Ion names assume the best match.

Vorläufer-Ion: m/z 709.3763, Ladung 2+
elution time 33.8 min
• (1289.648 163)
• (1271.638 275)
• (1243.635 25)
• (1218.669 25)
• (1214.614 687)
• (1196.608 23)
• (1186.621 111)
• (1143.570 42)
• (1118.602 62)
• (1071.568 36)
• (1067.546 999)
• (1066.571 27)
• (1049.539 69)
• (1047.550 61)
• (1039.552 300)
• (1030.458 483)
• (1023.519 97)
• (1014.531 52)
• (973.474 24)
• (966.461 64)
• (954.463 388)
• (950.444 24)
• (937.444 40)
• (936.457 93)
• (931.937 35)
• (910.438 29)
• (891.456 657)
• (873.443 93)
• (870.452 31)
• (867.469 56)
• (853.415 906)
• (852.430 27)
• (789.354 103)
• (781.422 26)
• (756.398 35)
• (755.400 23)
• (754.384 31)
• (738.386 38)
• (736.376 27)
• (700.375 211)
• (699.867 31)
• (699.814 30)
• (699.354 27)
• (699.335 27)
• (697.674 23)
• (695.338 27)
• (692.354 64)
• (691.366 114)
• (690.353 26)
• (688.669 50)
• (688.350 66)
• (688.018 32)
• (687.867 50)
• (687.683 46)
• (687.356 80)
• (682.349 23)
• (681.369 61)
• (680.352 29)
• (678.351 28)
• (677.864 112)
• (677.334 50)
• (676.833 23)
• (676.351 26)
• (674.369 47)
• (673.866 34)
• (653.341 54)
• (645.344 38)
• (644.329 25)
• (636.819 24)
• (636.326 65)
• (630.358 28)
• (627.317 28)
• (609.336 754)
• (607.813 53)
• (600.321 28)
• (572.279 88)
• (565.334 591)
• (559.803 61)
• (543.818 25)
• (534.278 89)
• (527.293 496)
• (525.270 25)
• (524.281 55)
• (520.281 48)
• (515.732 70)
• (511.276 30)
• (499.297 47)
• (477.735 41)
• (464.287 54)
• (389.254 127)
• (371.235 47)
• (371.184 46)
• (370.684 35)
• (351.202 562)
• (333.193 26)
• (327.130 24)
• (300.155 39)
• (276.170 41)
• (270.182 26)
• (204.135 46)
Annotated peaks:
- y2+, 204.135
- b3+, 300.155
- int. PGGD, 327.130
- y3-H2O+, 333.193
- y3+, 351.202
- y4+, 464.287
- b10++, 477.735
- a5+, 499.297
- y10++, 524.281
- b11-H2O++, 525.270
- b5+, 527.293
- b11++, 534.278
- y11++, 559.803
- y5+, 565.334
- b12++, 607.813
- y12++, 609.336
- b13-H2O++, 627.317
- b13++, 636.326
- b7+, 681.369
- prec-H2O++, 700.375
- b8+, 738.386
- b9+, 853.415
- y9-H2O+, 873.443
- y9+, 891.456
- b10-H2O+, 936.457
- b10-NH3+, 937.444
- b10+, 954.463
- a11+, 1039.552
- y10+, 1047.550
- b11-H2O+, 1049.539
- b11+, 1067.546
- y11+, 1118.602
- a12+, 1186.621
- b12-H2O+, 1196.608
- b12+, 1214.614
- a13+, 1243.635
- b13+, 1271.638
Top hit: AQ[+0.9840]VARPGGDTIFGK (0.99)
Elemental formula: C62H100N18O20
Monoisotopic mass: 1416.7361 Da
Explained intensity: 71%
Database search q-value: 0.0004
Protein: Adenosine 5'-monophosphoramidase HINT1 (HINT1, P49773)
Residues: 8-21
Protein's organism: Homo sapiens
Measured neutral mass: 1416.738 Da
Residues whose order the peaks leave open: A1-Q2, P6-G7

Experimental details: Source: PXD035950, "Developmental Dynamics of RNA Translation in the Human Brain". The sample derives from Homo sapiens. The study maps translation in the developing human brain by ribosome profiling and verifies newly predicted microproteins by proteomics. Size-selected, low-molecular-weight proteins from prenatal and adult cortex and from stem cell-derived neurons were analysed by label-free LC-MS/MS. Sample details: material: cerebral cortex; time: adult. Cleavage enzyme: trypsin. For these measurements the instrument was LTQ Orbitrap Velos and fragmentation was done by CID.